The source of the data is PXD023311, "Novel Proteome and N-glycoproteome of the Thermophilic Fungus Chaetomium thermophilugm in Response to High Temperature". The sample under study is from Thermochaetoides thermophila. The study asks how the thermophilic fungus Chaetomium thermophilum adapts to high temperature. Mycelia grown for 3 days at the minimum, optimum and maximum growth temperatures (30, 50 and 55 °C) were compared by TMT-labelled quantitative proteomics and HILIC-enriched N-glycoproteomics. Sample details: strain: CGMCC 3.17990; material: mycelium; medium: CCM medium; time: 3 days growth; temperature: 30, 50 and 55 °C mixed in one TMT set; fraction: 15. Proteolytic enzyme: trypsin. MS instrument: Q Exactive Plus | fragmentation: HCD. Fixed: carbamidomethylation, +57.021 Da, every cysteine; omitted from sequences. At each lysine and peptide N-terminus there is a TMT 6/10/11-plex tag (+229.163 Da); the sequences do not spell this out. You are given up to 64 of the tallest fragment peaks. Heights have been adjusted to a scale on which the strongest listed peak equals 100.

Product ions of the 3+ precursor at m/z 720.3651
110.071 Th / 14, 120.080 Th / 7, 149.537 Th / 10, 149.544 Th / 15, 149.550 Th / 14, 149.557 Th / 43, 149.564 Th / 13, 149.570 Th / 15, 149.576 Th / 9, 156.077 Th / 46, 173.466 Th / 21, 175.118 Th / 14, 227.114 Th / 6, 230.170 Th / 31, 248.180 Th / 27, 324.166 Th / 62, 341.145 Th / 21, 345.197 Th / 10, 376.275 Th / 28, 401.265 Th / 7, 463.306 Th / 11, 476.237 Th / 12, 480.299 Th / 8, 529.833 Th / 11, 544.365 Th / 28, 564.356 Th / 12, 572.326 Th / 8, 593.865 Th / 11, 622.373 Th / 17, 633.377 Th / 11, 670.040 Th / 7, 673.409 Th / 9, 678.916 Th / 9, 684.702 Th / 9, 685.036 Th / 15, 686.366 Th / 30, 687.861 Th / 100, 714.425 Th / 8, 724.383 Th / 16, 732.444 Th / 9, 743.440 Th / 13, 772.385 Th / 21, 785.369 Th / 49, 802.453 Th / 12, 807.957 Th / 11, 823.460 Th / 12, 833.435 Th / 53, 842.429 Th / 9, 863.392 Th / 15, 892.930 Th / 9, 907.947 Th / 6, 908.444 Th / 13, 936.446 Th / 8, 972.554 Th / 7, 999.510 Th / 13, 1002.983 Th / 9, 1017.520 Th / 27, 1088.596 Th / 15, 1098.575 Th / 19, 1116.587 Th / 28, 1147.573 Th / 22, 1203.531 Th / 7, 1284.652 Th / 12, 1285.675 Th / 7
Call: DMPPDARPVLSSCESIR
Estimated probability: 0.90
Modified residues: only the fixed ones
Elemental formula: C87[13C]4H152N25[15N]O30S2
Monoisotopic mass: 2158.0714 Da
Cleavages seen: 7 of 16
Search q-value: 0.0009
Protein match: N-acetyltransferase-like protein (CTHT_0036120, G0S7A1)
Measured neutral mass: 2158.073 Da
Order taken from the database: P3-D5, A6-R7, P8-E14
Peak labels:
110.071 Th / 14 "none", 120.080 Th / 7 "none", 149.537 Th / 10 "none", 149.544 Th / 15 "none", 149.550 Th / 14 "none", 149.557 Th / 43 "none", 149.564 Th / 13 "none", 149.570 Th / 15 "none", 149.576 Th / 9 "none", 156.077 Th / 46 "none", 173.466 Th / 21 "none", 175.118 Th / 14 "y1", 227.114 Th / 6 "none", 230.170 Th / 31 "cleaved tag", 248.180 Th / 27 "none", 324.166 Th / 62 "none", 341.145 Th / 21 "none", 345.197 Th / 10 "b1", 376.275 Th / 28 "none", 401.265 Th / 7 "none", 463.306 Th / 11 "none", 476.237 Th / 12 "b2", 480.299 Th / 8 "none", 529.833 Th / 11 "none", 544.365 Th / 28 "none", 564.356 Th / 12 "none", 572.326 Th / 8 "none", 593.865 Th / 11 "none", 622.373 Th / 17 "none", 633.377 Th / 11 "none", 670.040 Th / 7 "none", 673.409 Th / 9 "none", 678.916 Th / 9 "none", 684.702 Th / 9 "none", 685.036 Th / 15 "none", 686.366 Th / 30 "none", 687.861 Th / 100 "y12++", 714.425 Th / 8 "none", 724.383 Th / 16 "none", 732.444 Th / 9 "none", 743.440 Th / 13 "none", 772.385 Th / 21 "none", 785.369 Th / 49 "b5", 802.453 Th / 12 "none", 807.957 Th / 11 "none", 823.460 Th / 12 "none", 833.435 Th / 53 "none", 842.429 Th / 9 "y15++", 863.392 Th / 15 "none", 892.930 Th / 9 "b14++", 907.947 Th / 6 "y16++", 908.444 Th / 13 "y16++ isotope", 936.446 Th / 8 "b15++", 972.554 Th / 7 "none", 999.510 Th / 13 "none", 1002.983 Th / 9 "none", 1017.520 Th / 27 "none", 1088.596 Th / 15 "none", 1098.575 Th / 19 "none", 1116.587 Th / 28 "none", 1147.573 Th / 22 "y10", 1203.531 Th / 7 "none", 1284.652 Th / 12 "none", 1285.675 Th / 7 "y11-H2O"
Apparently also in the isolation window: AEAANFPSVPAH/2 at m/z 720.38, with 156.077 y1, 227.114 y2, 324.166 y3, 572.326 b4, 686.366 b5, 833.435 b6, 1017.520 b8, 1116.587 b9